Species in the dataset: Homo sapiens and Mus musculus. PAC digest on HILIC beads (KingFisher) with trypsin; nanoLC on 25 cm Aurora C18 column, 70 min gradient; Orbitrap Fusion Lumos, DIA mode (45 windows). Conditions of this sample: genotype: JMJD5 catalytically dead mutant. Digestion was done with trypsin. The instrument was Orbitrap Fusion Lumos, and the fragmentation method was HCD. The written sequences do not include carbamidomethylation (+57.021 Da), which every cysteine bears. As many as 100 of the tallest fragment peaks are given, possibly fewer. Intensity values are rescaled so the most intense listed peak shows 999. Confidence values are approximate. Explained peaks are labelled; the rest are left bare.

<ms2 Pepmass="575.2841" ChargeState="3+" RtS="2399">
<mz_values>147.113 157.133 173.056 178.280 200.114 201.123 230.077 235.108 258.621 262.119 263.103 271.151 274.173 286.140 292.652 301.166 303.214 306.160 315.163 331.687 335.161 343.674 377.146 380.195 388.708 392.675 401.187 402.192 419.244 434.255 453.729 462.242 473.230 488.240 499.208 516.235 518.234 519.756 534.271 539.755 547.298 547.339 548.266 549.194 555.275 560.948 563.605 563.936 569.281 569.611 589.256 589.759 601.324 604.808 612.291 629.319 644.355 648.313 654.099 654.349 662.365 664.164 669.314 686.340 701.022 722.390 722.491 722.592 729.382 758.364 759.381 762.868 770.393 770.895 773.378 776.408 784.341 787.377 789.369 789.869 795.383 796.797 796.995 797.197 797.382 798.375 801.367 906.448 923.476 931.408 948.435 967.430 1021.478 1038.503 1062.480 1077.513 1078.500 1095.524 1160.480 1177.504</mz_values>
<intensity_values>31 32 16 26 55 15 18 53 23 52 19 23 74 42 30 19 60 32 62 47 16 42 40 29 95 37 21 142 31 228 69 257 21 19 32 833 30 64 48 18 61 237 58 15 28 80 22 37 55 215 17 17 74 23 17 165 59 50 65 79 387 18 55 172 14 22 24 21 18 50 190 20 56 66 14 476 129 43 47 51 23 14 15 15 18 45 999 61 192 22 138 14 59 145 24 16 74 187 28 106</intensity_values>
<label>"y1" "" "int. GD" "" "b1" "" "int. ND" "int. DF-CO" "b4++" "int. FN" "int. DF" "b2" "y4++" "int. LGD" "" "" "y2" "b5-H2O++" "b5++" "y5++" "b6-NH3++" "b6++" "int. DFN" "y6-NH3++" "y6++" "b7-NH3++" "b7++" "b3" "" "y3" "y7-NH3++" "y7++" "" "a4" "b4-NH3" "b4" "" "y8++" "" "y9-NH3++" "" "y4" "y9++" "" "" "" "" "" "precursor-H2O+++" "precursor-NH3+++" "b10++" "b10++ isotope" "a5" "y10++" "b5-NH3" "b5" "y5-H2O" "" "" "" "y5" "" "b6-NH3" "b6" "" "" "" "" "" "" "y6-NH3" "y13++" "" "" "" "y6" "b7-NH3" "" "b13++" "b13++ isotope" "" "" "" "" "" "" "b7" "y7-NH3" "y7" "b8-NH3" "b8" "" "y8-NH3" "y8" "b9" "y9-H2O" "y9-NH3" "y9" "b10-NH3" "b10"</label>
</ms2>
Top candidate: [Carbamyl]-RAMNLGDFNDIMRK, 80%; none of these, 20%
Precursor neutral mass: 1722.830 Da